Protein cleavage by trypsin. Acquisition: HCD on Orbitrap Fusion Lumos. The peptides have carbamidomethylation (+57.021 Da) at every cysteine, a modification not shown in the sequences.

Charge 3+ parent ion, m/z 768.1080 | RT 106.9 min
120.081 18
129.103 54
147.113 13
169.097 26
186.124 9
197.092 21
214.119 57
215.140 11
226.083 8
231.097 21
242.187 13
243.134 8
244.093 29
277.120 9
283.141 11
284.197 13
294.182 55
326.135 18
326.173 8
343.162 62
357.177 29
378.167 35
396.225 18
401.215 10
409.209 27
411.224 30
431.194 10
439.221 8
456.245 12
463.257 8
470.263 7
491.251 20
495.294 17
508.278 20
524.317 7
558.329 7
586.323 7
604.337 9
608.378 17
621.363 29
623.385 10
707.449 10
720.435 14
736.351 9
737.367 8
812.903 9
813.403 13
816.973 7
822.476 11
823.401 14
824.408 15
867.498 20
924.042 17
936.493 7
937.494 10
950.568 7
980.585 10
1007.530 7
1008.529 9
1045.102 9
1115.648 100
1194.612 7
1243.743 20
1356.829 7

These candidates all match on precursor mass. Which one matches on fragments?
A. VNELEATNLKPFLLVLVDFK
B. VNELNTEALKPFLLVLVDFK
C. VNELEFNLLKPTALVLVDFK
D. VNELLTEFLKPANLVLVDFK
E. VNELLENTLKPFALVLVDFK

VNELLTEFLKPANLVLVDFK, choice D. A count of matched b and y ions gives 12 for A, 12 for B, 12 for C, 18 for D and 13 for E.

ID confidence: 99%
Interpreted peaks:
  1115.648 y10
  343.162 b3
  214.119 b2
  294.182 y2
  129.103 y1-H2O
  378.167 internal TEF
  357.177 internal NEL
  244.093 internal NE
  621.363 y5
  409.209 y3
  169.097 internal PA
  231.097 internal TE
  197.092 b2-NH3
  867.498 y15++
  1243.743 y11
  491.251 y4-NH3
  508.278 y4
  326.135 b3-NH3
  396.225 internal PANL
  120.081 Imm-F
  495.294 internal PANLV
  924.042 y16++
  608.378 internal PANLVL
  720.435 y6
  147.113 y1
  242.187 internal LK
  456.245 b4
  283.141 internal PAN
  215.140 internal LT
  980.585 y17++
  604.337 y5-NH3
  1045.102 y18++
  277.120 internal EF
  186.124 a2
  439.221 b4-NH3
  226.083 internal NE-H2O
  243.134 internal EL
  470.263 internal NELL
  558.329 y10++
  816.973 y14++
  1356.829 y12
Probable co-eluting peptide: LGLVFFPAFDWAISPTHPER/3 at m/z 767.40, with b3 284.197, y3 401.215, y8 936.493, y9 1007.530